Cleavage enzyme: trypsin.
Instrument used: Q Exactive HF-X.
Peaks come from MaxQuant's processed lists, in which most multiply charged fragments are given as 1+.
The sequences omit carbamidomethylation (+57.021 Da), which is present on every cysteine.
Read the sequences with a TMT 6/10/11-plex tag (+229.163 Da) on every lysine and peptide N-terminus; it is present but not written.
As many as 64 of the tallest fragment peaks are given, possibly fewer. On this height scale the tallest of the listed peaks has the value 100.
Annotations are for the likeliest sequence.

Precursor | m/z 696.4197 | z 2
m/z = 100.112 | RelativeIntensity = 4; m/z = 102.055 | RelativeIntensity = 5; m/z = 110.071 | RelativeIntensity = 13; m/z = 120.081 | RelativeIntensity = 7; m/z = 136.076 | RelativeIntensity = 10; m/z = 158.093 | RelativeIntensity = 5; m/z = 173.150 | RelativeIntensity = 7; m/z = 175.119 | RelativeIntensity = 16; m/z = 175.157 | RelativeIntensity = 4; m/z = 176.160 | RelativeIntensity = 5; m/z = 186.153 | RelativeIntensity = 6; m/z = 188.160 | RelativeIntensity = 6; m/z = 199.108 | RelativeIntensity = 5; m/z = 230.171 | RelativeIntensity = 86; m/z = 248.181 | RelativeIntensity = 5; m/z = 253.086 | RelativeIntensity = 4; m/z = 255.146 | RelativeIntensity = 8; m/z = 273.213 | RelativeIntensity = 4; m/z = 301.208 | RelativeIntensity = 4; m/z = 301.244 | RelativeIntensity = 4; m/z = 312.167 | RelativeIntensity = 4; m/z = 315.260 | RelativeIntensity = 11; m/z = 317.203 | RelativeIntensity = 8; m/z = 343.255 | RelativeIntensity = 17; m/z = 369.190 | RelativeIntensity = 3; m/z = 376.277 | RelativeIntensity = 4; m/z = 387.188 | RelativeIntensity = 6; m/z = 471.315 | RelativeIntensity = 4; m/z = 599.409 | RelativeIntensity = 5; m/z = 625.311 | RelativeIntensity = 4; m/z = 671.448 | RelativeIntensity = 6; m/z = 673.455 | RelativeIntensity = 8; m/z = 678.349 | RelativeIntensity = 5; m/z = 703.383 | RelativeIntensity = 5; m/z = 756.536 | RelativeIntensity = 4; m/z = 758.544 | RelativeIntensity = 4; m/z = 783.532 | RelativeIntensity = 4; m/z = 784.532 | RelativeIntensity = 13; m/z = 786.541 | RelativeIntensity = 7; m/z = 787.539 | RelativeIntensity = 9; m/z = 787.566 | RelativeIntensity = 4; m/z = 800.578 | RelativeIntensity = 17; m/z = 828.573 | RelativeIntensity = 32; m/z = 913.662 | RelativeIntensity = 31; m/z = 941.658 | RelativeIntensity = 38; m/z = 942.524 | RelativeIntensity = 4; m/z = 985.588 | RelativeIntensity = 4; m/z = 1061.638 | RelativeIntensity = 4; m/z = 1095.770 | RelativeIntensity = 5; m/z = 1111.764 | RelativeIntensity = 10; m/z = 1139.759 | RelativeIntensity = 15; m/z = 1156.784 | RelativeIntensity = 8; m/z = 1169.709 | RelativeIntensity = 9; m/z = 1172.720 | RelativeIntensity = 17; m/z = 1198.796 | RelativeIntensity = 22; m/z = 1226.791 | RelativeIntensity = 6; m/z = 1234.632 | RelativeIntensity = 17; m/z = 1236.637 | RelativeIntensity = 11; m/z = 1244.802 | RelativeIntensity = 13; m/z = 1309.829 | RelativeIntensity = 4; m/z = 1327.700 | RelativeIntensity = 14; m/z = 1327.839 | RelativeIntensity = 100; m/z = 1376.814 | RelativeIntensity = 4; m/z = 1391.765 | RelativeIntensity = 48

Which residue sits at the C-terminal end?
Methionine (M).

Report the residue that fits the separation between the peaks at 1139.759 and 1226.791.
The two peaks differ by 87.032; this matches serine (S), residue mass 87.032.

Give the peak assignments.
102.055 y1-CH4SO | 230.171 intact tag | 253.086 y2 | 315.260 a1 | 343.255 b1 | 387.188 y4-CH4SO | 471.315 b2 | 800.578 a3 | 828.573 b3 | 913.662 a4 | 941.658 b4 | 985.588 y7-CH4SO | 1111.764 a6 | 1139.759 b6 | 1198.796 a7 | 1226.791 b7

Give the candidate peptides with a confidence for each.
LQKLPTSM[+15.9949] (almost certain)

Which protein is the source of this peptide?
COX assembly mitochondrial protein homolog (CMC1, Q7Z7K0), residues 99 to 106.

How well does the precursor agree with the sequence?
Against the calculated m/z of 696.4203, the error is -0.8 ppm.

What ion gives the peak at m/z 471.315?
m/z 471.315 is b2: the first 2 residues (LQ), charge 1+.

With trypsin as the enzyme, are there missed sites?
Yes: after K3 (1 in all).